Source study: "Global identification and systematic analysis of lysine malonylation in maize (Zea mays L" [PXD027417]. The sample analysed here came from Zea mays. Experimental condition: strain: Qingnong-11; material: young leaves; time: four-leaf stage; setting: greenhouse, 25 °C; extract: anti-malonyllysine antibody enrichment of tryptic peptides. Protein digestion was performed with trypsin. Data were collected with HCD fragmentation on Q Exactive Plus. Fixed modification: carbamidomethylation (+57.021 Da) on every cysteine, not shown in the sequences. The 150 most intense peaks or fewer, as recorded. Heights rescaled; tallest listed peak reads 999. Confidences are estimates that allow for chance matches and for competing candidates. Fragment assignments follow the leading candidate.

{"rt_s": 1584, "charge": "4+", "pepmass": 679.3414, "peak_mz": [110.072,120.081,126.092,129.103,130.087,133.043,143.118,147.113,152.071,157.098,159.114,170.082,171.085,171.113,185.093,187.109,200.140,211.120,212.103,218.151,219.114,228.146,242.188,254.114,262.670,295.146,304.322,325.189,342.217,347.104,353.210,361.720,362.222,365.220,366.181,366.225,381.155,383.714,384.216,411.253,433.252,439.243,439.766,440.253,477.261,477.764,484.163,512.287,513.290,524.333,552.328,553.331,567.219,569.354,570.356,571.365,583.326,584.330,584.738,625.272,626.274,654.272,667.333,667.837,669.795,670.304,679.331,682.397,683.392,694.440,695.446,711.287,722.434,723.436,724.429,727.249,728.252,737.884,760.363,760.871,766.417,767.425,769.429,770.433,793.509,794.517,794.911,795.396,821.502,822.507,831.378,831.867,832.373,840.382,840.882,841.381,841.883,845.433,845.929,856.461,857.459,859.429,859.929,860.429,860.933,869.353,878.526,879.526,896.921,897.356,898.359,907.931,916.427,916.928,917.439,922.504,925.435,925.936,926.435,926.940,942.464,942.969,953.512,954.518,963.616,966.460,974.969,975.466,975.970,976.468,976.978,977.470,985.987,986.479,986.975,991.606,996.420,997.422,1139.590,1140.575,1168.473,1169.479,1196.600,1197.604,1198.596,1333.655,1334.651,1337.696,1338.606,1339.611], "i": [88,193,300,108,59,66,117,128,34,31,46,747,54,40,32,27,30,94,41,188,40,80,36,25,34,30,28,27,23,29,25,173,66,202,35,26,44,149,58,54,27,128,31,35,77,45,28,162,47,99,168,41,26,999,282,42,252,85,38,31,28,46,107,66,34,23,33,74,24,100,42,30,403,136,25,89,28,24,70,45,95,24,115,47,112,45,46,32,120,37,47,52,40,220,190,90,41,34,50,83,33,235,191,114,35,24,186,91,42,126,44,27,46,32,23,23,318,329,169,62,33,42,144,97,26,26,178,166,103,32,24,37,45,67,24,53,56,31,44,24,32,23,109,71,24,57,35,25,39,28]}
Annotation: y18++ 13C 925.936, y18++ 925.435, y5 583.326, y16++ 840.382, y3 365.220, imm F 120.081, y16++ 13C 840.882, y2 218.151, y19++ 974.969, y18++ 13C2 926.435, b5 552.328, y19++ 13C 975.466, y4 512.287, b6++ 383.714, y9 953.512, y1 147.113, b4 439.243, int. GI-CO 143.118, y7 769.429, y12 1196.600, y1-H2O 129.103, y13++ 667.333, y19++ 13C2 975.970, a5 524.333, y9 13C 954.518, b6 766.417, b2-NH3 211.120, y16++ 13C2 841.381, imm H 110.072, y5 13C 584.330, y8 856.461, b2 228.146, y9++ 477.261, y6 682.397, y12 13C 1197.604, y15++ 760.363, y13++ 13C 667.837, imm C(cam) 133.043, y18++ 13C3 926.940, y1-NH3 130.087, b6++ 13C 384.216, y13 1333.655, a4 411.253, y16-NH3++ 831.867, y16-H2O++ 831.378, y7 13C 770.433, y4 13C 513.290, int. SV-CO 159.114, y18-H2O++ 916.427, y15++ 13C 760.871, y9++ 13C 477.764, int. GEHG 381.155, y17++ 896.921, int. PN 212.103, b5 13C 553.331, y16++ 13C3 841.883, int. GI 171.113, int. AF 219.114, y16-NH3++ 13C 832.373, b4 13C 440.253, y13 13C 1334.651, int. AFF 366.181, y8 13C 857.459, int. PS 185.093, y18-H2O++ 13C 916.928, y19++ 13C3 976.468, int. VG 157.098, y2-H2O 200.140, int. FF 295.146, int. CGE 347.104, int. CGEH 484.163, int. SV 187.109, b7++ 433.252, int. PNL 325.189, y3 13C 366.225, y6 13C 683.392, y12 13C2 1198.596, b6 13C 767.425, y18-H2O++ 13C2 917.439
Sequence: ARPNLK[+86.0004]VGICGEHGGEPSSVAFFAK [99%]
Chemical formula: C119H184N34O37S | Theoretical neutral mass: 2713.3282 Da | Precursor mass error: +3.0 ppm | Matched intensity: 52% | Measured neutral mass: 2713.336 Da